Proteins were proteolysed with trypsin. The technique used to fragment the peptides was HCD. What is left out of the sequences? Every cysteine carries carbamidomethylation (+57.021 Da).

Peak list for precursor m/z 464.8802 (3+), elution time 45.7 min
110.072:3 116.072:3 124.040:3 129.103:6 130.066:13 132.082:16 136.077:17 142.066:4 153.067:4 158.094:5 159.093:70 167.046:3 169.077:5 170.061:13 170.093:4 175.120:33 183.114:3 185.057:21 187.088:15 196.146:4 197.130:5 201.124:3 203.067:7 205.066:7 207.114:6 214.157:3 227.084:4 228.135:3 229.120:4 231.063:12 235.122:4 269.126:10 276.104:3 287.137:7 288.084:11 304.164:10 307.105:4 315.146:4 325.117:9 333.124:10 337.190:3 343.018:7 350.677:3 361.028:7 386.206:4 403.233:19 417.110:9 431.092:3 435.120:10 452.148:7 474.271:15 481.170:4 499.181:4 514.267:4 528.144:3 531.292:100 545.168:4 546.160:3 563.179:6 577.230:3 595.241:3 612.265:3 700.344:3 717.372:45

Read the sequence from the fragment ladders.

For the precursor at m/z 464.8802 in charge state 3+, the neutral mass is 1391.619 Da.

y series, C-terminal residue first, counted from water plus a proton (19.018):
y1 175.120: +156.102 = R
y2 304.164: +129.044 = E
y3 403.233: +99.069 = V
y4 474.271: +71.038 = A
y5 531.292: +57.021 = G
y6 717.372: +186.080 = W
Gap between the last y ion and the whole peptide (MH+): 675.25 = a stretch that the mass alone does not identify

For the b series, read from the N-terminus and start from a proton (1.007):
b2 231.063: +230.056 = perhaps D + D
b3 288.084: +57.021 = G
b4 435.120: +147.036 = M(+15.99)
b5 563.179: +128.059 = Q

Joining the ladders at b 563.179 and y 717.372: 113.08 = L/I

Combined: [gap 230.056]GM[+15.9949]QLWGAVER. These steps give only the mass of each gap. Each L may be isoleucine.

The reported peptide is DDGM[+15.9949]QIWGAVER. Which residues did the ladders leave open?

DD weighs 230.054, for the gap of 230.056.
Its calculated mass is 1391.614 Da, and the precursor gives 1391.619.

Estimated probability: 99%
Matched peaks:
158.094,y1-NH3
159.093,immonium W
175.120,y1
201.124,internal-VE-CO
203.067,a2
205.066,internal-GM[+15.9949]
228.135,internal-GAV
229.120,internal-VE
231.063,b2
276.104,internal-M[+15.9949]Q
287.137,y2-NH3
288.084,b3
304.164,y2
315.146,internal-WGA
333.124,internal-GM[+15.9949]Q
350.677,y6-NH3^2
386.206,y3-NH3
403.233,y3
417.110,b4-H2O
435.120,b4
474.271,y4
499.181,b5-CH4SO
514.267,y5-NH3
531.292,y5
545.168,b5-H2O
563.179,b5
612.265,b6-CH4SO
700.344,y6-NH3
717.372,y6